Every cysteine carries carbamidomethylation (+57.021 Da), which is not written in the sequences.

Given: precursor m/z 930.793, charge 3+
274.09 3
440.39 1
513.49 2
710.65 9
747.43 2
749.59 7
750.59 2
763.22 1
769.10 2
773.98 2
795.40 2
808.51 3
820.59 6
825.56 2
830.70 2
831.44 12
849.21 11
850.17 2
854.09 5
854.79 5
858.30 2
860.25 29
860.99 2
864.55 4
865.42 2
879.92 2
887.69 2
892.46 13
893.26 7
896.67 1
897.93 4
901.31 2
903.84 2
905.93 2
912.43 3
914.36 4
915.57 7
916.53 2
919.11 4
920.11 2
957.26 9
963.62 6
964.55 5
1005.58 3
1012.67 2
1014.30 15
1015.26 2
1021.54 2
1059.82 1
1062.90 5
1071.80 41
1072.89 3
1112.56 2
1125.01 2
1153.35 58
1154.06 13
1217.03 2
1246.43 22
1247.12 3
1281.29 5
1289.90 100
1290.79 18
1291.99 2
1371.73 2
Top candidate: not identified
Precursor neutral mass: 2789.357 Da

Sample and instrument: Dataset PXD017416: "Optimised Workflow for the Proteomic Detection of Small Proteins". The sample derives from Bacillus subtilis subsp. subtilis str. 168. Protein cleavage by trypsin. Fragmentation technique: CID. The fragment scans are low resolution (about ±0.5 m/z).